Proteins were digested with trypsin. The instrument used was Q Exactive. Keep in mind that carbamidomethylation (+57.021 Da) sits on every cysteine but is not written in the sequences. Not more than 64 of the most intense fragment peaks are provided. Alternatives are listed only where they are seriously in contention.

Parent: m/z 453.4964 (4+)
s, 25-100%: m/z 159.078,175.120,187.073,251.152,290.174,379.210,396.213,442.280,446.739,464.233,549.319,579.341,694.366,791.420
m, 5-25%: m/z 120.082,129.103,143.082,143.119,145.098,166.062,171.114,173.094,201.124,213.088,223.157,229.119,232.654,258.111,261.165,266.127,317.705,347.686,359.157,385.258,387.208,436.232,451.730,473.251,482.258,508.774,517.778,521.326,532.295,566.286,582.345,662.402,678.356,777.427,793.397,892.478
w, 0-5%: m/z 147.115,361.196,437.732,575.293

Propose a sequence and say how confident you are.
LHQLGLDAATPDHGPIR (0.99)

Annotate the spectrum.
175.12 [y1], 385.26 [y3], 442.28 [y4], 579.34 [y5], 290.17 [y5^2], 694.37 [y6], 347.69 [y6^2], 791.42 [y7], 396.21 [y7^2], 892.48 [y8], 446.74 [y8^2], 482.26 [y9^2], 517.78 [y10^2], 575.29 [y11^2], 251.15 [b2], 379.21 [b3], 549.32 [b5], 662.40 [b6], 777.43 [b7], 387.21 [y7-H2O^2], 437.73 [y8-H2O^2], 473.25 [y9-H2O^2], 508.77 [y10-H2O^2], 566.29 [y11-H2O^2], 361.20 [b3-H2O], 532.30 [b5-NH3], 223.16 [a2], 521.33 [a5], 143.08 [int(AA)], 143.12 [int(LG-CO)], 145.10 [int(AT-CO)], 159.08 [int(DA-CO)], 171.11 [int(LG)], 173.09 [int(AT)], 187.07 [int(DA)], 201.12 [int(LD-CO)], 213.09 [int(PD)], 229.12 [int(LD)], 258.11 [int(DAA)], 266.13 [int(HQ)], 359.16 [int(DAAT)], 436.23 [int(HQLG)]

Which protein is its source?
Probable bifunctional methylthioribulose-1-phosphate dehydratase/enolase-phosphatase E1 (At5g53850, Q9FN41), residues 231 to 247 (shared; other genes: 3).

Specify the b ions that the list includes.
b2, b3, b5, b6 and b7.

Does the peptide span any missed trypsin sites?
No site was missed.